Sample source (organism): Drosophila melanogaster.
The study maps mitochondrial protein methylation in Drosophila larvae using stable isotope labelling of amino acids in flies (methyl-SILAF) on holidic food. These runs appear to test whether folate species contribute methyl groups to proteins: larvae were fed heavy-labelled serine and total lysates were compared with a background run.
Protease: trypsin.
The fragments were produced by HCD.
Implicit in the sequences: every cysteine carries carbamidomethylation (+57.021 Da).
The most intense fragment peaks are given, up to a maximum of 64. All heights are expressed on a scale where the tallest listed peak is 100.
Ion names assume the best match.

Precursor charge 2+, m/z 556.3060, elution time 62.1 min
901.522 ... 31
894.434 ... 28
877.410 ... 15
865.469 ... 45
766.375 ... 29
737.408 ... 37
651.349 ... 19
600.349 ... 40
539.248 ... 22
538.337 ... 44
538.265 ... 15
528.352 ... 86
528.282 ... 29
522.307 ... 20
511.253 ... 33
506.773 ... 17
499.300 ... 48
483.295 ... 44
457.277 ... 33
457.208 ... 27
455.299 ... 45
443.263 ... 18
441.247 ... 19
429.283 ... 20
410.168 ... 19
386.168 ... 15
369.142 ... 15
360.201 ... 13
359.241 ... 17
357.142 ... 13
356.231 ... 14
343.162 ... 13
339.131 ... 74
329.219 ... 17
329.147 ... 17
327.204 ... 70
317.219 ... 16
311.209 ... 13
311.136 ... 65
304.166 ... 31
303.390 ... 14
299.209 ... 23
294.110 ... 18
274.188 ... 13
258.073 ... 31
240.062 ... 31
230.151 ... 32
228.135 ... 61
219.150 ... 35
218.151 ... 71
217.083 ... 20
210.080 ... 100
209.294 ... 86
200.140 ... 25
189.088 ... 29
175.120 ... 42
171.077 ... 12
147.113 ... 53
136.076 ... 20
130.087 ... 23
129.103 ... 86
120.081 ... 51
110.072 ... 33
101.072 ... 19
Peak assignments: {"immonium Q": 101.07, "immonium H": 110.07, "immonium F": 120.08, "y1": 175.12, "a2": 219.15, "y2": 274.19, "b3": 304.17, "y6-H2O++": 360.20, "y4": 499.30, "y9++": 506.77, "y5": 600.35, "y6": 737.41, "y8": 865.47}
Candidate: VFGAHTPQVR
Confidence in the match: 0.99
Next best: n/a
Modifications: none
Chemical formula: C50H78N16O13
Theoretical neutral mass: 1110.5934 Da
Mass error: +3.6 ppm
Intensity explained: 20%
Bond coverage: 8 of 9
Measured neutral mass: 1110.597 Da